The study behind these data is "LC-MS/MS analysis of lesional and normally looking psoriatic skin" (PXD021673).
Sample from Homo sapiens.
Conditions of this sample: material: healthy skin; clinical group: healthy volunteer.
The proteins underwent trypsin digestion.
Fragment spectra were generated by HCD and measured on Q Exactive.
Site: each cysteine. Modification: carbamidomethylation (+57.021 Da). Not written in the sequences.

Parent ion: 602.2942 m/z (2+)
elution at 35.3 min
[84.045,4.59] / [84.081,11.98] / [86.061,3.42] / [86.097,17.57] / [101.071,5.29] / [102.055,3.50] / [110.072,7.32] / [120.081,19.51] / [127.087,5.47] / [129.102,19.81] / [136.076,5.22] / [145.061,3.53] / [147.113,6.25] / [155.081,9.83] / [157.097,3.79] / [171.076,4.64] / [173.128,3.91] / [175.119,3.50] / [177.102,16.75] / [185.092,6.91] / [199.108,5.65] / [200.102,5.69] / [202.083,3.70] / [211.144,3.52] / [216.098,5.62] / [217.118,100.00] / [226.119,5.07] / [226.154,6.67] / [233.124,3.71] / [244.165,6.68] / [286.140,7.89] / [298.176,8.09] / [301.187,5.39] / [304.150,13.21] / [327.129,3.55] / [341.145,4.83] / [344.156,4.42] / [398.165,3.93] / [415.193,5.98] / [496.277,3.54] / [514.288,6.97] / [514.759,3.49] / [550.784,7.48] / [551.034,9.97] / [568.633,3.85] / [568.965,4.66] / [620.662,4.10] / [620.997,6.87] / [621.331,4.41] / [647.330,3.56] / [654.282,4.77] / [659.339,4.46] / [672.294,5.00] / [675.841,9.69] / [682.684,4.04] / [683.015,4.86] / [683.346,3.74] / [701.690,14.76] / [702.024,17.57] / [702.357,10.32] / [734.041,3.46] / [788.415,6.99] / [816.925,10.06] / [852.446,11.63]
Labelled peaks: 217.118 -> y2 +PT | 304.150 -> y3 +S | 514.288 -> y5 +PL | 145.061 -> b2 +SG | 216.098 -> b3 +A | 344.156 -> b4 +Q | 415.193 -> b5 +A | 102.055 -> y1-H2O | 199.108 -> y2-H2O | 286.140 -> y3-H2O | 496.277 -> y5-H2O | 327.129 -> b4-NH3 | 398.165 -> b5-NH3 | 672.294 -> b8-H2O | 298.176 -> internal PLS | 84.045 -> imm Q-NH3 | 86.097 -> imm L/I | 101.071 -> imm Q
Rank 1: SGAQASSTPLSPT, 99%
Formula: C49H82N14O21; Theoretical neutral mass: 1202.5779 Da; Precursor mass error: -3.4 ppm; Intensity explained: 39%; Bond coverage: 7 of 12; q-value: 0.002; Protein match: Prelamin-A/C (LMNA, P02545); Residues: 12-24; Species: Homo sapiens; Order taken from the database: S1-G2, S6-T8, P9-L10, P12-T13